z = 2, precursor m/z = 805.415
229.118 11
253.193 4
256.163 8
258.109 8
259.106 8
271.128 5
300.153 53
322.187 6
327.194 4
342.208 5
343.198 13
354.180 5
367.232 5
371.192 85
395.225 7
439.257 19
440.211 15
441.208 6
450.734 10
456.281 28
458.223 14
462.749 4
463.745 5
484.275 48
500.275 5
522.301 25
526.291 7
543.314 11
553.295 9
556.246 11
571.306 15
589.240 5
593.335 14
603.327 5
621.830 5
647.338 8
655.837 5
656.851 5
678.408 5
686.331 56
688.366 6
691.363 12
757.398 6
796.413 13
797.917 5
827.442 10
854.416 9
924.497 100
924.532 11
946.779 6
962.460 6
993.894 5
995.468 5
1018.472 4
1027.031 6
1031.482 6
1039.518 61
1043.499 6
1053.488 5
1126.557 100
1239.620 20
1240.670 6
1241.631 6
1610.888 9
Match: LDAALSDPAYASLFR
Confidence: 99%
Alternatives: none
Bonds covered: 11 of 14 | From protein: Phosphohydrolase, Icc family (CCNA_01216, A0A0H3C7L2) | Location: 166-180 | Species: Caulobacter vibrioides | Precursor neutral mass: 1608.815 Da | Order not shown by the fragments: L1-D2, S12-L13, F14-R15
Peak assignments: 322.187 is y2+, 522.301 is y4+, 593.335 is y5+, 827.442 is y7+, 924.497 is y8+, 462.749 is y8++, 1039.518 is y9+, 1126.557 is y10+, 1239.620 is y11+, 655.837 is y12++, 691.363 is y13++, 229.118 is b2+, 300.153 is b3+, 371.192 is b4+, 484.275 is b5+, 571.306 is b6+, 686.331 is b7+, 854.416 is b9+, 553.295 is b6-H2O+, 343.198 is a4+, 456.281 is a5+, 543.314 is a6+, 796.413 is precursor-H2O++, 256.163 is int. AAL, 258.109 is int. DAA

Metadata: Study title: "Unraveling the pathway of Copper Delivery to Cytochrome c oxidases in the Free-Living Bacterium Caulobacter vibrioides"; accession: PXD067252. The biological material was derived from Caulobacter vibrioides NA1000. Sample conditions: strain: NA1000; material: whole cells. The proteins were cleaved with trypsin. Acquisition was done on timsTOF Pro.